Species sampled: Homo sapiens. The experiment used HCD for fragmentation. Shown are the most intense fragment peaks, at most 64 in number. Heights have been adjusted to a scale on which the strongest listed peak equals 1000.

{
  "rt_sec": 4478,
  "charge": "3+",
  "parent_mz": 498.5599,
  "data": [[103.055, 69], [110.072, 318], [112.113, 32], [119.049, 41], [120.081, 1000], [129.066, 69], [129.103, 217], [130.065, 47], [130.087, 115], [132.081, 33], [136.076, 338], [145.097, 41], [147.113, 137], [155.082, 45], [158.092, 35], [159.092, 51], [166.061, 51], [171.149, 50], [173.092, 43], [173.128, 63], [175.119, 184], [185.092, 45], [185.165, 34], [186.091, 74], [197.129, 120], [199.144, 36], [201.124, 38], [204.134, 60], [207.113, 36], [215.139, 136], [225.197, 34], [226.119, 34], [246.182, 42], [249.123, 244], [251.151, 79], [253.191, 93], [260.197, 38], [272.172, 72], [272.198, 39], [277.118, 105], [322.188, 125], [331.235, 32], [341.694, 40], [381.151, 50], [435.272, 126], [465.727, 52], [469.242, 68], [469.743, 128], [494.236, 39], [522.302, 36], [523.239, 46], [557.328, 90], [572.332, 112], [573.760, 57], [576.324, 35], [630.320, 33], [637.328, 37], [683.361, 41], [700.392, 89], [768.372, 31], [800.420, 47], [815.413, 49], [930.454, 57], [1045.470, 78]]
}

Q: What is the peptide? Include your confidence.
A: FEATDDDQHLFR
Match confidence: secure, 99%

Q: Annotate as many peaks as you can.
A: H immonium 110.072 | F immonium 120.081 | int(AT-CO) 145.097 | int(AT-H2O) 155.082 | y1-NH3 158.092 | int(AT) 173.092 | y1 175.119 | a2 249.123 | int(HL) 251.151 | b2 277.118 | y2 322.188 | int(DQH) 381.151 | y3 435.272 | y7^2 465.727 | int(DQHL) 494.236 | y8^2 523.239 | y4 572.332 | y9^2 573.760 | y5-NH3 683.361 | y5 700.392 | y6 815.413 | y7 930.454 | y8 1045.470